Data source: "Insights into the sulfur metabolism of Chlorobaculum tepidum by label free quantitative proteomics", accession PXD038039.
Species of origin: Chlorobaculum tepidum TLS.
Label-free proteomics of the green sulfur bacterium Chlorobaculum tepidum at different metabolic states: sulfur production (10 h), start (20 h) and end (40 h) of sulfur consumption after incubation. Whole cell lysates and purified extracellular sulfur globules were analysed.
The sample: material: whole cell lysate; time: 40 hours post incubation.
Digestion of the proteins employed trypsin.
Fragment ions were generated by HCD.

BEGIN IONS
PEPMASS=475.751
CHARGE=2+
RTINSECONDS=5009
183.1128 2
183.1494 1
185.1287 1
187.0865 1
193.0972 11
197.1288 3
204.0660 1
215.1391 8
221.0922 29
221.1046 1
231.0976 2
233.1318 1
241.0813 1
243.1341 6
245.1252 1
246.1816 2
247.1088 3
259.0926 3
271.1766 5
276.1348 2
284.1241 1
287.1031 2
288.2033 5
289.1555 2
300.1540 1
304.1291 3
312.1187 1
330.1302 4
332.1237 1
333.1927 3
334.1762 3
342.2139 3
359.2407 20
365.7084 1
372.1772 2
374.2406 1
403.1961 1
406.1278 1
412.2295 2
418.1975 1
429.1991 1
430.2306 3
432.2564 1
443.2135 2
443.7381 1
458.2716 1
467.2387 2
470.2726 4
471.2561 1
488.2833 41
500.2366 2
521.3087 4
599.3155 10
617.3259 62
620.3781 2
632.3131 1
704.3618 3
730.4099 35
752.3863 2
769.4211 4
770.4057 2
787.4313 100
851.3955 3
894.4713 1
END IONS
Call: YGLEEAIR
Confidence: 99%
Modified residues: none; Formula: C42H67N11O14; Calculated monoisotopic mass: 949.4869 Da; Cleavages seen: 6 of 7; Species: Chlorobaculum tepidum
Annotation:
185.13	int. AI
193.10	a2
215.14	int. LE-CO
221.09	b2
231.10	int. EE-CO
241.08	int. EE-H2O
243.13	int. LE
259.09	int. EE
271.18	y2-NH3
288.20	y2
300.15	int. GLE
312.12	int. EEA-H2O
330.13	int. EEA
334.18	b3
342.21	y3-NH3
359.24	y3
365.71	y6^2+
372.18	int. LEE
429.20	int. GLEE
443.21	int. LEEA
467.24	prec-NH3^2+
470.27	y4-H2O
471.26	y4-NH3
488.28	y4
599.32	y5-H2O
617.33	y5
730.41	y6
769.42	y7-H2O
770.41	y7-NH3
787.43	y7